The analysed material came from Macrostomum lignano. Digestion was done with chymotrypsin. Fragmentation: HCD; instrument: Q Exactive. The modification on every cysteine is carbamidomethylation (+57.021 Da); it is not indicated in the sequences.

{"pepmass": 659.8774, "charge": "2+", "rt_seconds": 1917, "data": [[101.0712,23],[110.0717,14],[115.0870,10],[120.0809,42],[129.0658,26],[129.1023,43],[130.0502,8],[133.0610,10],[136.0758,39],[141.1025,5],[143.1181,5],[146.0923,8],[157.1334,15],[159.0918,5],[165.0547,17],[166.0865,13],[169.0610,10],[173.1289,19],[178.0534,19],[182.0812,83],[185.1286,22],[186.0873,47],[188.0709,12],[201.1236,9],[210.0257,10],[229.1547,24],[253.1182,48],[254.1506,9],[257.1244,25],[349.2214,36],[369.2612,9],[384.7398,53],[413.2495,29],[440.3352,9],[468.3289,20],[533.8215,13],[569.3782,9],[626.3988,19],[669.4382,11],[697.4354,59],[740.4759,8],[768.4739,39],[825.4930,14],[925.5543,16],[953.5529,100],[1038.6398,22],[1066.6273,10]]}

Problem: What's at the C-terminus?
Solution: Tyrosine, Y.

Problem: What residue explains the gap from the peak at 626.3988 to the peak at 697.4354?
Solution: The step is 71.0366; alanine (A) has residue mass 71.0371 and matches it.

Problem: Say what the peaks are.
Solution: 953.55 b10, 182.08 y1, 697.44 b7, 384.74 b8(2+), 253.12 y2, 186.09 int GQ, 768.47 b8, 136.08 immonium Y, 349.22 b7(2+), 413.25 b9(2+), 129.07 int GA, 257.12 int AGQ, 101.07 immonium Q, 185.13 int IA, 1038.64 a11, 468.33 b4, 173.13 int VT-28, 626.40 b6, 925.55 a10, 157.13 int IA-28, 825.49 b9, 533.82 b11(2+), 669.44 a7, 1066.63 b11, 369.26 b3, 201.12 int VT, 569.38 b5, 440.34 a4, 740.48 a8

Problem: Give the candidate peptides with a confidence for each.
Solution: RVLVTGAAGQIAY
Chance of being right: 99%

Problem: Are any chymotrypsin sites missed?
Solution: The peptide has 1, after L3.